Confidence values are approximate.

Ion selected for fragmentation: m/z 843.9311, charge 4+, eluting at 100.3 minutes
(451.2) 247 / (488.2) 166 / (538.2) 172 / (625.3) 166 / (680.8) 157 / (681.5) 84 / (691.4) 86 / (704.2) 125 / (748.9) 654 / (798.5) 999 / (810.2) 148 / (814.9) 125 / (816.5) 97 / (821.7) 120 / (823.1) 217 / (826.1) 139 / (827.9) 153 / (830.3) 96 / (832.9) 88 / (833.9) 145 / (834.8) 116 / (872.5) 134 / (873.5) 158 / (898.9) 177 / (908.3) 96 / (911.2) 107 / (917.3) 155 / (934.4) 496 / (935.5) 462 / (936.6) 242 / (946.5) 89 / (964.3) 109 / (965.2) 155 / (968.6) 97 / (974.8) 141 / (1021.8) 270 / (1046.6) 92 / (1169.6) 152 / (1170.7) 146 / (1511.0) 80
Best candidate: (tmtpro)-ETISLQM(ox)EEFNTAIYSNDDLLSSK(tmtpro) (low, 60%)
Peak annotations: 451.2 y1, 538.2 y2, 625.3 y3, 691.4 b9^2, 830.3 b5-H2O, 872.5 b12^2, 898.9 b13-H2O^2, 908.3 b13^2, 964.3 b14^2

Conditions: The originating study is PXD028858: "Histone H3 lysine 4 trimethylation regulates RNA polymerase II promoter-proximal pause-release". Sample organism: Mus musculus. The digesting enzyme was trypsin. Acquired on Orbitrap Fusion Lumos with CID. Fragment m/z values are accurate only to about 0.5.